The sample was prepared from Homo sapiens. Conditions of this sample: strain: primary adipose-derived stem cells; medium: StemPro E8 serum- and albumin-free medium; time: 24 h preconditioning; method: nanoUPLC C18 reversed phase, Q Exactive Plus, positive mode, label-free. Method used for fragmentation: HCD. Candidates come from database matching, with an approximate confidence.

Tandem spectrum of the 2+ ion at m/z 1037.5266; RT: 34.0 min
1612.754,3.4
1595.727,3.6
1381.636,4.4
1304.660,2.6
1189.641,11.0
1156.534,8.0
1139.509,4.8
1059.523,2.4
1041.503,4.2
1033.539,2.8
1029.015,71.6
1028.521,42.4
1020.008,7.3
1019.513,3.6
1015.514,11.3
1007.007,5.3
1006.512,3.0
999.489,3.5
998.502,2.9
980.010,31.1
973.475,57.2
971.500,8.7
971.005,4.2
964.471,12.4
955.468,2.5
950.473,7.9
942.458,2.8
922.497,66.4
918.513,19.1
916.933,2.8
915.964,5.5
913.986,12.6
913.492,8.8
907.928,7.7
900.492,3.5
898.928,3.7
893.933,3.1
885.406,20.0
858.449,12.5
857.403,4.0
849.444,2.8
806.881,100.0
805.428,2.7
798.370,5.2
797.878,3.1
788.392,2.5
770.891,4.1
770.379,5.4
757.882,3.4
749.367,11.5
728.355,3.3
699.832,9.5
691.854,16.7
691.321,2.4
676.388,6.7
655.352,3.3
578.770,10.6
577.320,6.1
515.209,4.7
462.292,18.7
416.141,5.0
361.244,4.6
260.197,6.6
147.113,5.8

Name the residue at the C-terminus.
Lysine, written K.

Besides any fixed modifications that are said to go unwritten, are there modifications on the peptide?
Negative.

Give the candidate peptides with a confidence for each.
DDANVVRDRDLEVDTTLK
ID confidence: 99%
Alternatives: nothing close

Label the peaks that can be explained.
147.113 y1; 260.197 y2; 361.244 y3; 416.141 b4; 462.292 y4; 515.209 b5; 577.320 y5; 578.770 b10^2; 676.388 y6; 691.321 b12-NH3^2; 699.832 b12^2; 749.367 b13^2; 770.379 b7; 797.878 b14-H2O^2; 798.370 b14-NH3^2; 805.428 y7; 806.881 b14^2; 857.403 b15^2; 885.406 b8; 898.928 b16-H2O^2; 907.928 b16^2; 913.492 y16-H2O^2; 913.986 y16-NH3^2; 918.513 y8; 922.497 y16^2; 955.468 b17-H2O^2; 964.471 b17^2; 971.005 y17-H2O^2; 971.500 y17-NH3^2; 980.010 y17^2; 1028.521 precursor-H2O^2; 1029.015 precursor-NH3^2; 1033.539 y9; 1041.503 b9; 1139.509 b10-NH3; 1156.534 b10; 1189.641 y10; 1304.660 y11; 1381.636 b12-NH3; 1595.727 b14-NH3; 1612.754 b14